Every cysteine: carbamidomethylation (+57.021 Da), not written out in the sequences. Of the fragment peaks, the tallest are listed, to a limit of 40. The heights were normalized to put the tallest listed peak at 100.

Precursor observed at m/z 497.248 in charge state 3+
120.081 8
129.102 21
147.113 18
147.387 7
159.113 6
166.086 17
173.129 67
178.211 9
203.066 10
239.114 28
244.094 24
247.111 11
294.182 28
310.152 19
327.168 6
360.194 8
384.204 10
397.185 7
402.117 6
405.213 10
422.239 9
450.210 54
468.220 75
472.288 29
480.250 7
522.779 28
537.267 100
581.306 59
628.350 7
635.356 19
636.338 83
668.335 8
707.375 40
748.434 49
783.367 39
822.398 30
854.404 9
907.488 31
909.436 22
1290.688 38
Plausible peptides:
* THASALSDAVDQFK [0.99]
Formula: C64H100N18O23 | Matched intensity: 66% | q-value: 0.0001 | Protein's organism: Trichoplusia ni | Precursor neutral mass: 1488.722 Da
What each peak is: 537.267 is y_4 | 636.338 is y_5 | 468.220 is b_5 | 581.306 is b_6 | 450.210 is b_5-H2O | 707.375 is y_6 | 783.367 is b_8 | 822.398 is y_7 | 294.182 is y_2 | 239.114 is b_2 | 244.094 is internal DQ | 909.436 is y_8 | 129.102 is y_1-H2O | 310.152 is b_3 | 147.113 is y_1 | 203.066 is internal SD | 405.213 is y_3-NH3 | 422.239 is y_3 | 854.404 is b_9 | 120.081 is immonium F | 668.335 is b_7 | 397.185 is b_4

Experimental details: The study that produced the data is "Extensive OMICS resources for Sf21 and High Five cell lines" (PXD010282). Species in the dataset: Spodoptera frugiperda and Trichoplusia ni. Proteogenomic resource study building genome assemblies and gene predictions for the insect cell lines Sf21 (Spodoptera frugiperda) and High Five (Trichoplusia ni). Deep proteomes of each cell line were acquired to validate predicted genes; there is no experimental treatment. Conditions of this sample: strain: High Five; material: cells; extract: tryptic peptides, high pH reversed-phase prefractionated; method: MaxQuant Andromeda peak list, HCD FTMS. Proteins were cut into peptides with trypsin. Fragment peaks have been charge-reduced to 1+ wherever their charge could be determined.